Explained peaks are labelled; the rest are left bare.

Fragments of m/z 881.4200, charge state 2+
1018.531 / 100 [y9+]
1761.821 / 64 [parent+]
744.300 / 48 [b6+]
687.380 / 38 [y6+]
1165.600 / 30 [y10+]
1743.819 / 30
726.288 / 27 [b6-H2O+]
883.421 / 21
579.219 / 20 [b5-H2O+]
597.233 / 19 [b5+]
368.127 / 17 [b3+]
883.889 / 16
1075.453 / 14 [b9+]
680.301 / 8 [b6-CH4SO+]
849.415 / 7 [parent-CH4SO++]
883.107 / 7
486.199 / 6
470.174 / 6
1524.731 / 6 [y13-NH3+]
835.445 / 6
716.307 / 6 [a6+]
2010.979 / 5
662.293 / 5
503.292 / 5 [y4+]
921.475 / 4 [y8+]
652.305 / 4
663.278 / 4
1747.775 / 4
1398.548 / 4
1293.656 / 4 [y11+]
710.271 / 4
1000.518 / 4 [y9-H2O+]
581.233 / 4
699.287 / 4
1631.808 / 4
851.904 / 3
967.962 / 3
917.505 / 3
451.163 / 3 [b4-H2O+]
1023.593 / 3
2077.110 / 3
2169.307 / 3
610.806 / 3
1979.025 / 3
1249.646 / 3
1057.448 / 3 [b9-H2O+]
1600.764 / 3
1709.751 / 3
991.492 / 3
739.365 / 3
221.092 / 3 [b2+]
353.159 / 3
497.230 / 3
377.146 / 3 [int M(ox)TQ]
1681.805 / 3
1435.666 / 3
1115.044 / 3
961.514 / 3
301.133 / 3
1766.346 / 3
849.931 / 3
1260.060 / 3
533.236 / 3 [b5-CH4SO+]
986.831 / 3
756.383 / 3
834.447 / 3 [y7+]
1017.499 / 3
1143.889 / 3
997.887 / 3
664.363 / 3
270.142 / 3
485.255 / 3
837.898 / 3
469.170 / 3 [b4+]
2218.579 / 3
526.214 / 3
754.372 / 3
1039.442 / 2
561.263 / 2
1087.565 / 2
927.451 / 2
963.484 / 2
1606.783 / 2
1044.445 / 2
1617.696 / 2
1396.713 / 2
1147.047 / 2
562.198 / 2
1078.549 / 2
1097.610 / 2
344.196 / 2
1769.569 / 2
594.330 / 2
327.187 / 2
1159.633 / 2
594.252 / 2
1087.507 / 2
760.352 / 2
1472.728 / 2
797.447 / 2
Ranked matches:
1. GYM(ox)TQFPSFPSWLGK [almost certain, 99%]
Elemental formula: C84H116N18O22S
Cleavages seen: 9 of 14
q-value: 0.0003
From protein: Replication factor C subunit 1 (Rfc1, P35601)
Observed mass: 1760.825 Da
Order not shown by the fragments: G1-Y2, P10-S11, W12-K15

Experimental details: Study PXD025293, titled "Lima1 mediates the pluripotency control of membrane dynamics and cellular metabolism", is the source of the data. The sample was prepared from Mus musculus. Experimental condition: treatment: proximity-dependent biotinylation of Lima1 interactors; extract: anti-biotin antibody enrichment of biotinylated peptides. The proteins had been digested by trypsin. Which instrument? timsTOF Pro. Fragments with a clear isotope pattern were recalculated as singly charged ions.